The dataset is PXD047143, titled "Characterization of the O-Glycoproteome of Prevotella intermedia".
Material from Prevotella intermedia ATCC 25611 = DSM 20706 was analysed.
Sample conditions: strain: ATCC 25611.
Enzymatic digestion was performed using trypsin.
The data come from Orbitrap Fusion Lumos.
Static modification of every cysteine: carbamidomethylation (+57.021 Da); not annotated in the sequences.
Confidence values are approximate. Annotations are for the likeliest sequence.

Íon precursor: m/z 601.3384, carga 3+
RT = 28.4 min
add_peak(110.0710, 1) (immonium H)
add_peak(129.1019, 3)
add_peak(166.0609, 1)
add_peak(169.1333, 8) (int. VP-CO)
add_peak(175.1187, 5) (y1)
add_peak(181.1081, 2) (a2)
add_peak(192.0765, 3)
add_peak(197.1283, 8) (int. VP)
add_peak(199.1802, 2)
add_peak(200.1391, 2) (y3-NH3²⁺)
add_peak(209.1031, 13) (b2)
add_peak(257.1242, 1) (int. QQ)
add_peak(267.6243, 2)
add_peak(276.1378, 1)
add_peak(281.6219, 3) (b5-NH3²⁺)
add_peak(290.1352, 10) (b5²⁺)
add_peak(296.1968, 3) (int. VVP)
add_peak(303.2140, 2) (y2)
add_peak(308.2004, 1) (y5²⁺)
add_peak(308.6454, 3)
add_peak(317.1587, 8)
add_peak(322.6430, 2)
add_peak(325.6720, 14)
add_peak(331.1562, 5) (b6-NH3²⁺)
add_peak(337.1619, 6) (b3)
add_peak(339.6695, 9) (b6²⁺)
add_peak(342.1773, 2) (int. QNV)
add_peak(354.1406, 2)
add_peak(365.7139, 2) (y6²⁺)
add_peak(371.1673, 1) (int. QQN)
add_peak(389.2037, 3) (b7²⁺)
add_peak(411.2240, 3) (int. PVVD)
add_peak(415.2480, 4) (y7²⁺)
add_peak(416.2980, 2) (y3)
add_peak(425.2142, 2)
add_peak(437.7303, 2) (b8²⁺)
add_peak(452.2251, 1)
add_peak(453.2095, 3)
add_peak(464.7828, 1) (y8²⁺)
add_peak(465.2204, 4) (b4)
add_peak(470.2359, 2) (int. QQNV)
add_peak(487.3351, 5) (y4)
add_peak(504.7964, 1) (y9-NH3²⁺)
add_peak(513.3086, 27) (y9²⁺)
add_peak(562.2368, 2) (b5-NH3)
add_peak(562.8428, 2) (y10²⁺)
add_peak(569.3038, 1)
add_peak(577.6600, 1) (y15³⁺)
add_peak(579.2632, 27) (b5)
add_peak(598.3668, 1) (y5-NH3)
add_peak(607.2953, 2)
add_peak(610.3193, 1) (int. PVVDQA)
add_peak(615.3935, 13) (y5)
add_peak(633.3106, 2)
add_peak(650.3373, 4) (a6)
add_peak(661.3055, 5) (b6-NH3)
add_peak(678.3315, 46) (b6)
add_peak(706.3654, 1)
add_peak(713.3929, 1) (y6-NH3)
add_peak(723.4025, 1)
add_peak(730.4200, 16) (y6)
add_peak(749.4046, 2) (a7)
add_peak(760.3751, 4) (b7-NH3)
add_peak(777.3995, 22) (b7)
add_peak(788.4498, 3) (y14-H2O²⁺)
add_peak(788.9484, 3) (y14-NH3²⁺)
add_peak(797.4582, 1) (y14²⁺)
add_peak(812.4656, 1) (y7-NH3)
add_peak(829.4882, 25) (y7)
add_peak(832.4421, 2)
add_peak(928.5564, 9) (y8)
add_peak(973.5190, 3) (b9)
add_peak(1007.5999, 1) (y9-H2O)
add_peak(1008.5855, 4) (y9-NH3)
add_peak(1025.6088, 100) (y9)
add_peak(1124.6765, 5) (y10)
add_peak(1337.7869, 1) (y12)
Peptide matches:
  AHQQNVVPVVDQAIKR (prob. 0.99)
Elemental formula: C78H132N26O23; Calculated monoisotopic mass: 1800.9959 Da; Share of listed intensity explained: 89%; Bond coverage: 15 of 15; Measured neutral mass: 1800.993 Da; Order taken from the database: none